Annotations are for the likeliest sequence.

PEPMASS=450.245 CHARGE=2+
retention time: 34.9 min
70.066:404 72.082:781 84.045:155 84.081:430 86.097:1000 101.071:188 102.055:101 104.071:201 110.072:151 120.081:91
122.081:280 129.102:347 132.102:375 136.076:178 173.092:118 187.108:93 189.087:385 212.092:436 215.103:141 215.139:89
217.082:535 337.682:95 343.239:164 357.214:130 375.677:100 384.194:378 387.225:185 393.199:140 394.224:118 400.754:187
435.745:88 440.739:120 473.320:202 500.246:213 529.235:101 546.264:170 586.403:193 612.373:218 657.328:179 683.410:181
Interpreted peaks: 132.102 [y1], 387.225 [y4], 612.373 [y6], 683.410 [y7], 217.082 [b2], 189.087 [a2], 70.066 [imm P], 84.045 [imm E-H2O], 84.081 [imm K-NH3], 86.097 [imm L/I], 102.055 [imm E]
Candidate: SEAPKPASL (confidence 0.99)
Mods: none
Calculated monoisotopic mass: 898.4760 Da
Intensity explained: 41%
Cleavages seen: 4 of 8
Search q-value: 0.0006
From protein: Zinc finger protein 692 (ZNF692, Q9BU19)
Residues: 131-139
Taxon: Homo sapiens
Observed mass: 898.475 Da
Order taken from the database: S1-E2, P4-K5, P6-S8

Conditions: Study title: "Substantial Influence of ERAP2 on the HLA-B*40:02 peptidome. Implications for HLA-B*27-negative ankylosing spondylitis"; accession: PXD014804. In terms of species, the sample is from Homo sapiens. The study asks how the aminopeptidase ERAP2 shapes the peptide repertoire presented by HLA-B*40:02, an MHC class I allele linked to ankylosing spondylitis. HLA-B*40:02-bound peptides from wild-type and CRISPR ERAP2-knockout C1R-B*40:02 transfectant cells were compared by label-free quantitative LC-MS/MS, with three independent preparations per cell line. No protease step here; the peptides were measured undigested. Recorded with HCD fragmentation (instrument: Q Exactive).